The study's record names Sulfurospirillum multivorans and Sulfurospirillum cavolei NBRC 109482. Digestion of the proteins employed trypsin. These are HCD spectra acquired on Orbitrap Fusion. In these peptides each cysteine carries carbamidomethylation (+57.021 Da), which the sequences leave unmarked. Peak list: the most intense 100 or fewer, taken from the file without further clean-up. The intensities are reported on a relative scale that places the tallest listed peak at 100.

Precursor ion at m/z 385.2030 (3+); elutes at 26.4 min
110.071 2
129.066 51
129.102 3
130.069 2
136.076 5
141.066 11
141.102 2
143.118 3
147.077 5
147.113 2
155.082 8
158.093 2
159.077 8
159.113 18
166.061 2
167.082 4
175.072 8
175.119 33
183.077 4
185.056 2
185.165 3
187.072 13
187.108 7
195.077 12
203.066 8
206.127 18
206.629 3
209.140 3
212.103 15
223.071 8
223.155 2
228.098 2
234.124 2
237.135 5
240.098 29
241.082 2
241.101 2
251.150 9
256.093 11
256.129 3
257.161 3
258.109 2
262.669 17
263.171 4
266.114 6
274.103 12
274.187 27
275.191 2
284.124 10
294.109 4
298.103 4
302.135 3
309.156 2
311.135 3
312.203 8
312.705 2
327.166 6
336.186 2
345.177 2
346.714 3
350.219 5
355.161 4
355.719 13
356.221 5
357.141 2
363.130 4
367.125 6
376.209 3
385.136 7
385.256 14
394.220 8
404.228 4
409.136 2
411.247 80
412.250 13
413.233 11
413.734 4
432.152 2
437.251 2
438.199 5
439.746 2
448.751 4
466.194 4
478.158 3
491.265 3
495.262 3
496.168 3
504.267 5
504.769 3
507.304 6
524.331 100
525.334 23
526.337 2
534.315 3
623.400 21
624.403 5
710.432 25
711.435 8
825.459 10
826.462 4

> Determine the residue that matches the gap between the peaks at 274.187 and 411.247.
Observed difference: 137.060. Matching residue: histidine (H). Residue mass: 137.059.

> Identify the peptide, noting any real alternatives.
EQADSVLHVR
Confidence in the match: 99%

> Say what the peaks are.
110.071: H immonium, 158.093: y1-NH3+, 159.077: int. AD-CO, 159.113: int. SV-CO, 175.072: int. DS-CO, 175.119: y1+, 185.056: int. DS-H2O, 187.072: int. AD, 187.108: int. SV, 203.066: int. DS, 206.127: y3++, 206.629: y3++ isotope, 209.140: int. HV-CO, 223.155: int. LH-CO, 237.135: int. HV, 240.098: b2-H2O+, 241.082: b2-NH3+, 241.101: b2-H2O+ isotope, 251.150: int. LH, 256.093: int. ADS-H2O, 257.161: y2-NH3+, 258.109: b2+, 262.669: y4++, 263.171: y4++ isotope, 274.103: int. ADS, 274.187: y2+, 275.191: y2+ isotope, 284.124: int. DSV-H2O, 302.135: int. DSV, 311.135: b3-H2O+, 312.203: y5++, 312.705: y5++ isotope, 346.714: y6-H2O++, 350.219: int. VLH, 355.719: y6++, 356.221: y6++ isotope, 394.220: y3-NH3+, 404.228: y7-H2O++, 411.247: y3+, 412.250: y3+ isotope, 413.233: y7++, 413.734: y7++ isotope, 437.251: int. SVLH, 439.746: y8-H2O++, 448.751: y8++, 504.267: y9-NH3++, 504.769: y9-NH3++ isotope, 507.304: y4-NH3+, 524.331: y4+, 525.334: y4+ isotope, 526.337: y4+ 2nd isotope, 623.400: y5+, 624.403: y5+ isotope, 710.432: y6+, 711.435: y6+ isotope, 825.459: y7+, 826.462: y7+ isotope

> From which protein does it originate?
Lipopolysaccharide-assembly protein LptE (lptE, A0AA86AN31, Sulfurospirillum multivorans), residues 71 to 80.

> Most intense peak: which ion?
The peak at m/z 524.331 comes from y4+, that is, the last 4 residues (LHVR), charge 1+.

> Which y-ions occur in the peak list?
y1, y2, y3, y4, y5, y6, y7 and y8.